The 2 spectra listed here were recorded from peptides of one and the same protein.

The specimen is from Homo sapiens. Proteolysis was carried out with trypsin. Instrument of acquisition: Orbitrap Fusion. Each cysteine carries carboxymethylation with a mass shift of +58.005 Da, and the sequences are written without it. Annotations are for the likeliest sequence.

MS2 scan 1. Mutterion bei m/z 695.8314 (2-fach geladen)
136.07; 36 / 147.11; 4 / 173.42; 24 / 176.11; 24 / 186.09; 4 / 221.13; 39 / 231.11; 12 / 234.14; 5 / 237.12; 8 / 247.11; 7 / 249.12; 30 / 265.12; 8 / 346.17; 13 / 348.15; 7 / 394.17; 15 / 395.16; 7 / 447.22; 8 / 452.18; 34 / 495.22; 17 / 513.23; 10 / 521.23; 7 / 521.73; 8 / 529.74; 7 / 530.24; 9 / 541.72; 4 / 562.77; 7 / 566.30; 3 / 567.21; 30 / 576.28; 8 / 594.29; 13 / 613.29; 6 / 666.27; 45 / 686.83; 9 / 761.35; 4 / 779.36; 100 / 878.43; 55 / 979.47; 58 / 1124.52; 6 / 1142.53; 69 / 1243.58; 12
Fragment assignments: imm Y (136.07), y1 (147.11), a2 (221.13), b2-18 (231.11), y2 (234.14), int(TY-28) (237.12), int(TY-18) (247.11), b2 (249.12), int(TY) (265.12), b3-18 (394.17), y3 (395.16), y4 (452.18), b4-18 (495.22), b4 (513.23), y10-18^2 (562.77), y5 (567.21), b5-18 (594.29), y11-18^2 (613.29), y6 (666.27), precursor-18^2 (686.83), y7-18 (761.35), y7 (779.36), y8 (878.43), y9 (979.47), y10-18 (1124.52), y10 (1142.53), y11 (1243.58)
Best match: FTYTVLVDGCSK
Assignment confidence: 0.99
Competing matches: none found

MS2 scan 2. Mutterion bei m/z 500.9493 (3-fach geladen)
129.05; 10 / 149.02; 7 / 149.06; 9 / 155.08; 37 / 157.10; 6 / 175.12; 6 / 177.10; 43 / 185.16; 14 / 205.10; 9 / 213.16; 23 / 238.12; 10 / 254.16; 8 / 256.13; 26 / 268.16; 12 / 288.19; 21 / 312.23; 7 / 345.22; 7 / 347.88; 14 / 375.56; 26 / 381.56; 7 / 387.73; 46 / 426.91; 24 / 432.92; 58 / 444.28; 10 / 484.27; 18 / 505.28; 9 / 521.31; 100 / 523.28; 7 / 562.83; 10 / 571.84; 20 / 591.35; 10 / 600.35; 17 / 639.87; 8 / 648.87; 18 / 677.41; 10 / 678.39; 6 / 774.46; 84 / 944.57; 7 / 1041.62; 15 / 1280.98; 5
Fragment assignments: int(PG) (155.08), y1 (175.12), a2 (177.10), b2 (205.10), int(PGT-18) (238.12), int(PGT) (256.13), int(PGL) (268.16), y3 (345.22), y7^2 (387.73), y13^3 (432.92), y8^2 (444.28), y10^2 (521.31), int(PGTPGL) (523.28), y11-18^2 (562.83), y11^2 (571.84), y12^2 (600.35), y13-18^2 (639.87), y13^2 (648.87), y6 (677.41), y7 (774.46), y9 (944.57), y10 (1041.62)
Best match: GFPGTPGLPGFKGIR
Assignment confidence: 0.99
Competing matches: none found

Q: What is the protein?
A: Collagen alpha-2(I) chain (COL1A2, P08123).

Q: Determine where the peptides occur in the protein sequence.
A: GFPGTPGLPGFKGIR (166-180), FTYTVLVDGCSK (1308-1319).

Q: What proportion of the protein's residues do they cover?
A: 2% (27 of 1366 residues).